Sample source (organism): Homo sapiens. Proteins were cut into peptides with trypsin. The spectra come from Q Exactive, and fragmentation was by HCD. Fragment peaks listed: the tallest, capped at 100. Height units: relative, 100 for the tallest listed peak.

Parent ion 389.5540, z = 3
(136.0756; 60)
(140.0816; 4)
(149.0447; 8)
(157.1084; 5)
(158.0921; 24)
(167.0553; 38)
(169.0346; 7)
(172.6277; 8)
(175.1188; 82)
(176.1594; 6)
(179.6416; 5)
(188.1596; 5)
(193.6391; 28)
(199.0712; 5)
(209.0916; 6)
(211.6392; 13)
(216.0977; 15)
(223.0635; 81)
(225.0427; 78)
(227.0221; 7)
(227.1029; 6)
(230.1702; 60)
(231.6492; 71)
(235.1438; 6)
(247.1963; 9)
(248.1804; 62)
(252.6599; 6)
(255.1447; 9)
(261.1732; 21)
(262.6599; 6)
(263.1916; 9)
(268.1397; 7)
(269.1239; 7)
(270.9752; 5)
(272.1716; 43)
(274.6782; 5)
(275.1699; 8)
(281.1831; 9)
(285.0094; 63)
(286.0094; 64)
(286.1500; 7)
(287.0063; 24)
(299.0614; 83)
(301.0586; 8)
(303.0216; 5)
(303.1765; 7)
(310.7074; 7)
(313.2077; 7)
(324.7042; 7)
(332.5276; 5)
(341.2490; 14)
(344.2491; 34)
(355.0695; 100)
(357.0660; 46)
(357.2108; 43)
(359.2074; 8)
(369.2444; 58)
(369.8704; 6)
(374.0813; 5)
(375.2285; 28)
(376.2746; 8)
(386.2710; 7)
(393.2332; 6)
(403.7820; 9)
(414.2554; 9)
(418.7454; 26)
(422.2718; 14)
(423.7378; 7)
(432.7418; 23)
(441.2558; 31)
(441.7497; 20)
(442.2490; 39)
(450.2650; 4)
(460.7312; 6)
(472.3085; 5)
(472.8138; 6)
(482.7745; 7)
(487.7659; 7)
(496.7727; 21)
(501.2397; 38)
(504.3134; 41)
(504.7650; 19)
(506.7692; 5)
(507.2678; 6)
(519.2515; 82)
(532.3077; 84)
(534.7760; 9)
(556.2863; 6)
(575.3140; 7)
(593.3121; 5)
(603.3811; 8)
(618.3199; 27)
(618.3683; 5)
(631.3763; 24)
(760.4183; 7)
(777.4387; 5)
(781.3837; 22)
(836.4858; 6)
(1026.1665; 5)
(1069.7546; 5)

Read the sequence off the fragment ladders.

The precursor at m/z 389.5540 with charge 3+ has a neutral mass of 1165.640 Da.

Starting from water plus a proton (19.018), the y series reads from the C-terminus:
y1 175.1188: +156.1010 = R
y2 303.1765: +128.0577 = Q
y4 519.2515: +216.0750 = a gap consistent with D + T, or E + S
y5 618.3199: +99.0684 = V
y6 781.3837: +163.0638 = Y
How far from the last y ion to MH+? 385.26 = R with the terminal +229.16

b series, N-terminal residue first, counted from a proton (1.007):
b1 386.2710: +385.2637 = R with the terminal +229.16
b 777.4387: +391.1677 = a stretch of undetermined residues
Last b ion to whole peptide (MH+, less water): 371.20 = a stretch of undetermined residues

Between the cleavages of b 777.4387 and y 519.2515, by the precursor mass: 129.04 = E
Between the cleavages of b 777.4387 and y 303.1765, by the precursor mass: 87.04 = S

The matched peptide reads (+229.16)-RYVESQR and has a calculated mass of 1165.641 Da.

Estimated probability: 0.99
Fragment ions:
y(1)+: 175.1188
y(2)+: 303.1765
y(4)+: 519.2515
y(5)+: 618.3199
y(6)+: 781.3837
b(1)+: 386.2710
b(1)++: 193.6391
b(2)++: 275.1699
b(3)++: 324.7042
b(4)+: 777.4387
b(5)++: 432.7418
b(6)++: 496.7727
y(1)-H2O+: 157.1084
y(1)-NH3+: 158.0921
y(2)-NH3+: 286.1500
y(4)-H2O+: 501.2397
b(2)-NH3+: 532.3077
b(3)-NH3+: 631.3763
b(4)-NH3+: 760.4183
b(5)-H2O++: 423.7378
b(6)-H2O++: 487.7659
imm. Y: 136.0756
cleaved tag: 230.1702